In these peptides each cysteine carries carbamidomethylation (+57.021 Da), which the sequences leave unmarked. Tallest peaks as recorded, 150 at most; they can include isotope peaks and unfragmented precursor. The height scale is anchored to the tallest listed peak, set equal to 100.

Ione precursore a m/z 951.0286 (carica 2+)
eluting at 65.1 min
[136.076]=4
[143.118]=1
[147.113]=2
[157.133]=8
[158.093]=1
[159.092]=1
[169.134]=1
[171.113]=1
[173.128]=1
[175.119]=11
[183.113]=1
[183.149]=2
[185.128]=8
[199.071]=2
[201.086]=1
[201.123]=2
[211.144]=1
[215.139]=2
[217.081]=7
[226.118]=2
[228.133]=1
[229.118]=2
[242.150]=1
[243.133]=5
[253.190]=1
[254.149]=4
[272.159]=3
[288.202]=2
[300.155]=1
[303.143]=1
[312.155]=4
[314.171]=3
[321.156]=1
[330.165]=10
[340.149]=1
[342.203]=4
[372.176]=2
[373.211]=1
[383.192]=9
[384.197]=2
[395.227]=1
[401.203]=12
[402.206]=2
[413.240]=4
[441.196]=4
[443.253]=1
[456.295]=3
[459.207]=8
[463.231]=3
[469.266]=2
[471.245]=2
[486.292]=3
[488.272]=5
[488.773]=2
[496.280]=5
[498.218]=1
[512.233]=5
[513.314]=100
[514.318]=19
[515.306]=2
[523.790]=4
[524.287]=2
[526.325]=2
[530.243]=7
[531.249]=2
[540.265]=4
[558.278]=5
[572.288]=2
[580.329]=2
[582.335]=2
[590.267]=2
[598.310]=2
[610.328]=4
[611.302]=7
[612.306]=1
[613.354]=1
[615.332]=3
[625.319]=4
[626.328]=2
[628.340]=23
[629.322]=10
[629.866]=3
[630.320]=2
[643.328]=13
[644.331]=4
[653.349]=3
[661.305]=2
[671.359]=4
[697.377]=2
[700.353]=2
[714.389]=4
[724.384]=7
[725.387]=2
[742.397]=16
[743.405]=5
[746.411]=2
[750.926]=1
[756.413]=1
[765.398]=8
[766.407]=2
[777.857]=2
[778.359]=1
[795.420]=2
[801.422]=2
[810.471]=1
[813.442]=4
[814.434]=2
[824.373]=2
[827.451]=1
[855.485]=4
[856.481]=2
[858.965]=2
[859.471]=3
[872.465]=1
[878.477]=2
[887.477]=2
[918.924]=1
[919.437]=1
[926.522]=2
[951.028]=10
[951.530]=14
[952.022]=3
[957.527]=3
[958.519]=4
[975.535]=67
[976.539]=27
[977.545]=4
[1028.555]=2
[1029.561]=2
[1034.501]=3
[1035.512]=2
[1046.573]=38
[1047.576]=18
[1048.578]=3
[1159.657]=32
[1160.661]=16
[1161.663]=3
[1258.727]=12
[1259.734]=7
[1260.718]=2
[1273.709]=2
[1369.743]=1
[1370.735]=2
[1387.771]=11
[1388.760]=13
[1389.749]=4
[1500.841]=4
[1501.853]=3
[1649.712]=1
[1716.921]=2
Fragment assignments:
* 175.119 = y1 +R
* 288.202 = y2 +L
* 456.295 = y4 +PA
* 513.314 = y5 +G
* 628.340 = y6 +N(deam)
* 765.398 = y7 +H
* 878.477 = y8 +L
* 975.535 = y9 +P
* 488.272 = y9^2
* 1046.573 = y10 +A
* 523.790 = y10^2
* 1159.657 = y11 +L
* 580.329 = y11^2
* 1258.727 = y12 +V
* 629.866 = y12^2
* 1387.771 = y13 +E
* 1500.841 = y14 +L
* 750.926 = y14^2
* 1716.921 = y16 +SE
* 858.965 = y16^2
* 185.128 = b2 +AI
* 272.159 = b3 +S
* 401.203 = b4 +E
* 643.328 = b6 +LE
* 742.397 = b7 +V
* 855.485 = b8 +L
* 926.522 = b9 +A
* 1273.709 = b12 +PLH
* 158.093 = y1-NH3
* 958.519 = y9-NH3
* 1369.743 = y13-H2O
* 254.149 = b3-H2O
* 383.192 = b4-H2O
* 496.280 = b5-H2O
* 625.319 = b6-H2O
* 724.384 = b7-H2O
* 1370.735 = b13-H2O
* 157.133 = a2
* 373.211 = a4
* 615.332 = a6
* 951.028 = parent^2
* 173.128 = internal IS-CO
* 183.113 = internal IS-H2O
* 183.149 = internal PL-CO
* 199.071 = internal SE-H2O
* 201.123 = internal IS
* 211.144 = internal PL
* 215.139 = internal EL-CO
* 217.081 = internal SE
* 226.118 = internal GPA
* 229.118 = internal EV
* 243.133 = internal EL
* 312.155 = internal ISE-H2O
* 330.165 = internal ISE
* 342.203 = internal LEV
* 372.176 = internal ELE
* 413.240 = internal EVLA
* 459.207 = internal SELE
* 463.231 = internal PLHN(deam)
* 471.245 = internal ELEV
* 384.197 = b4-H2O isotope
* 402.206 = b4 isotope
* 488.773 = y9^2 isotope
* 514.318 = y5 isotope
* 524.287 = y10^2 isotope
* 644.331 = b6 isotope
* 725.387 = b7-H2O isotope
* 743.405 = b7 isotope
* 766.407 = y7 isotope
* 856.481 = b8 isotope
* 859.471 = y16^2 isotope
* 951.530 = parent^2 isotope
* 976.539 = y9 isotope
* 977.545 = y9 2nd isotope
* 1047.576 = y10 isotope
* 1048.578 = y10 2nd isotope
* 1160.661 = y11 isotope
* 1161.663 = y11 2nd isotope
* 1259.734 = y12 isotope
* 1501.853 = y14 isotope
Match: AISELEVLAPLHN(deam)GPALR (confident)
Mods: deamidation on N13
Chemical formula: C85H141N23O26
Precursor mass error: +0.4 ppm
Explained intensity: 79%
Bonds covered: 15 of 17
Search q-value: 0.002
Source protein: Acetate kinase (ackA, Q2RJY3)
Precursor neutral mass: 1900.043 Da
Residues whose order the peaks leave open: A1-I2, P15-A16

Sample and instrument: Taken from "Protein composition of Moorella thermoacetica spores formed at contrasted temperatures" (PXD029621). Sample source (organism): Moorella thermoacetica ATCC 39073. Spores lysed by bead beating, proteins given a short SDS-PAGE migration and in-gel trypsin digestion; nanoLC C18 75-min gradient on a Q Exactive Plus, data-dependent HCD, label-free spectral counting. Conditions of this sample: strain: ATCC 39073; material: spores; treatment: sporulation at 55 °C; medium: meat liver agar; extract: total spore protein extract. Peptides were generated by digestion with trypsin. Which instrument and fragmentation? Exactive Plus and HCD.